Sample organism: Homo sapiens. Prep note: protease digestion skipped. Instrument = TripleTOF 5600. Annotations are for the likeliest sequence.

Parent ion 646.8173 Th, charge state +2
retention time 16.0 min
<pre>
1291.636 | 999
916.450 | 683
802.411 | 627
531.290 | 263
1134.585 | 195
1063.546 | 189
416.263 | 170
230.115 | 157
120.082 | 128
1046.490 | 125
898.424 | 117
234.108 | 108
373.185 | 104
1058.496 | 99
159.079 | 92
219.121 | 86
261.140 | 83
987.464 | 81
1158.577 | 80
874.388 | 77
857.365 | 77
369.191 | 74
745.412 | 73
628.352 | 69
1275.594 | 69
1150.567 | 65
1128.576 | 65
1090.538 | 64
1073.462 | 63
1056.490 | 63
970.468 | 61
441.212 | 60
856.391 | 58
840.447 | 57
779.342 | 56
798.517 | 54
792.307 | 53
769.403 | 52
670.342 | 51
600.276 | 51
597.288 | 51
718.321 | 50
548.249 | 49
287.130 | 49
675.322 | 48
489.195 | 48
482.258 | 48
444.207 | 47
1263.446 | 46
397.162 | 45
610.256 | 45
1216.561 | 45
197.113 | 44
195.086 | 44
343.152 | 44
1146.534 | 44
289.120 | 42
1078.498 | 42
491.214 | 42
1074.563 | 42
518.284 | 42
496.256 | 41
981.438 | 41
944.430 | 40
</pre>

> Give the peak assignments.
416.26: y4 | 531.29: y5 +D | 745.41: y7 +VD | 373.19: y7 2+ | 802.41: y8 +G | 916.45: y9 +N | 1063.55: y10 +F | 1134.59: y11 +A | 159.08: b2 +SA | 230.12: b3 +A | 491.21: b5 +FN | 548.25: b6 +G | 1090.54: b11 | 898.42: y9-H2O | 1046.49: y10-NH3 | 1073.46: b11-NH3 | 120.08: imm. F

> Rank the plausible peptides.
- SAAFNGVDDGRLA (confidence 0.99)

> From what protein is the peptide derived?
Protein numb homolog (NUMB, P49757), residues 586 to 598.